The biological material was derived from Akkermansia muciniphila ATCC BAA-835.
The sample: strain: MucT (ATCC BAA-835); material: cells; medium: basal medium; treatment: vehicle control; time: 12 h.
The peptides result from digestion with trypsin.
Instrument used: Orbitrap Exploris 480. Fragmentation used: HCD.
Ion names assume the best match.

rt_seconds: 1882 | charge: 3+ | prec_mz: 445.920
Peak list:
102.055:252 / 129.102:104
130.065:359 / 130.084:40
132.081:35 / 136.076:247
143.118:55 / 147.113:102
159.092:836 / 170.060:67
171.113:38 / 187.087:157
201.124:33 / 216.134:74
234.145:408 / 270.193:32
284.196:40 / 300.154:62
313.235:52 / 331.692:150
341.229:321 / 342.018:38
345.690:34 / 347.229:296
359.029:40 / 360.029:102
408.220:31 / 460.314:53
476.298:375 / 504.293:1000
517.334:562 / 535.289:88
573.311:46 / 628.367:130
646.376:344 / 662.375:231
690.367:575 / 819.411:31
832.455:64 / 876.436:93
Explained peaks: 147.113 is y1 +K; 234.145 is y2 +S; 347.229 is y3 +L; 460.314 is y4 +I; 517.334 is y5 +G; 646.376 is y6 +E; 832.455 is y7 +W; 270.193 is b2 +RI; 341.229 is b3 +A; 504.293 is b4 +Y; 690.367 is b5 +W; 345.690 is b5++; 819.411 is b6 +E; 876.436 is b7 +G; 129.102 is y1-H2O; 130.084 is y1-NH3; 216.134 is y2-H2O; 628.367 is y6-H2O; 408.220 is y7-NH3++; 313.235 is a3; 476.298 is a4; 662.375 is a5; 143.118 is GI-CO internal; 171.113 is GI internal; 201.124 is LS internal; 284.196 is GIL internal; 300.154 is EGI internal; 102.055 is E immonium; 136.076 is Y immonium; 159.092 is W immonium
Shortlist:
- RIAYWEGILSK - 99%
Modified residues: none
Monoisotopic mass: 1334.7347 Da
Intensity explained: 86%
Bond coverage: 9 of 10